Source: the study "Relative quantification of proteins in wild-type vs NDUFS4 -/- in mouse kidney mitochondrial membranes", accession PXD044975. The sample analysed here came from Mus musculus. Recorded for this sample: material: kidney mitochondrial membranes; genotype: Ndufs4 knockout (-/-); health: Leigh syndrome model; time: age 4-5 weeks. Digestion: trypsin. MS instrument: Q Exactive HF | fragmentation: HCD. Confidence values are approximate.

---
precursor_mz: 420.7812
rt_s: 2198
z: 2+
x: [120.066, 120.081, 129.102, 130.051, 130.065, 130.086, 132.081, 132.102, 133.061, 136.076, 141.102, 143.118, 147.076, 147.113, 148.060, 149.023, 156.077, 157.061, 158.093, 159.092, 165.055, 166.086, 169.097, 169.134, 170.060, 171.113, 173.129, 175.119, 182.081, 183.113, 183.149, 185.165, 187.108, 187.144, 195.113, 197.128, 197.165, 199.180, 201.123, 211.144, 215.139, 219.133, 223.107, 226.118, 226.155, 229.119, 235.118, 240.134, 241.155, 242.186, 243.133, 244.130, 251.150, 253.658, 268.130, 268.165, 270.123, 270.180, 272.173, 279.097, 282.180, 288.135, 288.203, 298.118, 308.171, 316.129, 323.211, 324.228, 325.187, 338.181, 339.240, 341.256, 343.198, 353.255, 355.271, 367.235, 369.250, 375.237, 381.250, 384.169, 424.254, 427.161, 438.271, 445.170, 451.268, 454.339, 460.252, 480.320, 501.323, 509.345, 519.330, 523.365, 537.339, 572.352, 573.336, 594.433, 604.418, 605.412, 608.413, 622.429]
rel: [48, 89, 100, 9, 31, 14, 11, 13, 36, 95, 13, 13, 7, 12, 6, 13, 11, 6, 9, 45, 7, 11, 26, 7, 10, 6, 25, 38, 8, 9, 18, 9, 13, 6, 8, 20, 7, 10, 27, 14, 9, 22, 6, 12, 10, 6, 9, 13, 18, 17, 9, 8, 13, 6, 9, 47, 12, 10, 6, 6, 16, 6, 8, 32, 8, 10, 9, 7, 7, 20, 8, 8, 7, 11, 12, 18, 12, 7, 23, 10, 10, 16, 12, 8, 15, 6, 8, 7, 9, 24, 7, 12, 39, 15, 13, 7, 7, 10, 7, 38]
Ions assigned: 120.066: y1 | 201.123: y2-H2O | 219.133: y2 | 242.186: b2 | 355.271: b3 | 523.365: b5 | 594.433: a6 | 604.418: b6-H2O | 605.412: b6-NH3 | 622.429: b6
Potential peptides:
1) LKLPAVVT, probability 55%
Neutral mass: 839.548 Da